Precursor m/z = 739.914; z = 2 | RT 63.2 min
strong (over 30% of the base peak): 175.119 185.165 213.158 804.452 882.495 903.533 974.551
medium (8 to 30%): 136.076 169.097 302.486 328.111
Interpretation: LVEYAVTSQVITR - 90%
Modifications: none; Cleavages seen: 5 of 12; Observed mass: 1477.813 Da; Residues the ladder does not order: L1-V2, E3-Y4, T7-T12
Peak assignments: imm(Y) at 136.076; y1 at 175.119; a2 at 185.165; b2 at 213.158; y7 at 804.452; y8 at 903.533; y9 at 974.551

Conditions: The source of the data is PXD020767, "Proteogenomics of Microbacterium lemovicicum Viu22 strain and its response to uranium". The sample originates from Microbacterium sp. LEw-1055. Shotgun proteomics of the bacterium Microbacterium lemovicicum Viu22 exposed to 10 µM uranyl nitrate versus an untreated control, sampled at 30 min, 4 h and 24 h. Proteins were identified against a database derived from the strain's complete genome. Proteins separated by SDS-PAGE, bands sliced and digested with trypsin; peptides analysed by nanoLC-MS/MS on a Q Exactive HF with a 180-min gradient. Sample details: strain: Viu22. Proteins were digested with trypsin. Run on Q Exactive HF.